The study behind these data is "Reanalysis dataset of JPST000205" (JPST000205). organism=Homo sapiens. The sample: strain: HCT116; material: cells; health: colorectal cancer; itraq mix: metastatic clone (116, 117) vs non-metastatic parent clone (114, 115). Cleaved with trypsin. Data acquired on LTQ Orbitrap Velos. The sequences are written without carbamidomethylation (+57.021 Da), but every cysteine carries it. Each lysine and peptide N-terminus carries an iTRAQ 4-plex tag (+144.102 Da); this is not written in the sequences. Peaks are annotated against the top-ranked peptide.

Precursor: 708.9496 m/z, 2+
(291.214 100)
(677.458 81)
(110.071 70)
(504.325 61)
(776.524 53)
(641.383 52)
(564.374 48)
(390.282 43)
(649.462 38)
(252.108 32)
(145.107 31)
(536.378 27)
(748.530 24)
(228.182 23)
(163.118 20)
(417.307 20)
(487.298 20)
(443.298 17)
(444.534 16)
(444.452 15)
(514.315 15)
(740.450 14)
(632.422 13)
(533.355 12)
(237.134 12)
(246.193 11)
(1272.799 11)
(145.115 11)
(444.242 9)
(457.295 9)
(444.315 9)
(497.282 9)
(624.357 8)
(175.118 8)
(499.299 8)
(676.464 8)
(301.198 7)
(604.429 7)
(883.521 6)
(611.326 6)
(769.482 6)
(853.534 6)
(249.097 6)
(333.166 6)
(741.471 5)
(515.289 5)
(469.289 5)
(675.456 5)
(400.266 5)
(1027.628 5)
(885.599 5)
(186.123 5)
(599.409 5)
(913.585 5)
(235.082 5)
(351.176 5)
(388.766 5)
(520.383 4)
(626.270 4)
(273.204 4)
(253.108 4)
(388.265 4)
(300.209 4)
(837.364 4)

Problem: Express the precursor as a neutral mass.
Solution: 1415.885 Da; that is (m/z − 1.00728) times 2.

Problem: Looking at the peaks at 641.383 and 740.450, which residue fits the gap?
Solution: Difference 99.067, in line with valine (V) (residue mass 99.068).

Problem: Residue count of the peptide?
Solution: Residue count: 8.

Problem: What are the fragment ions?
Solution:
y1	291.21
y2	390.28
y3	504.33
y4	641.38
y5	740.45
y6	853.53
b1	417.31
b2	564.37
b3	677.46
b4	776.52
b4++	388.77
b5	913.59
b5++	457.30
b6	1027.63
b6++	514.32
y1-H2O	273.20
y3-NH3	487.30
y4-NH3	624.36
a2	536.38
a3	649.46
a4	748.53
int VH	237.13
int HN	252.11
int VHN	351.18
int FLVH	497.28
imm. H	110.07

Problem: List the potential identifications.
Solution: KFLVHNVK (highly likely)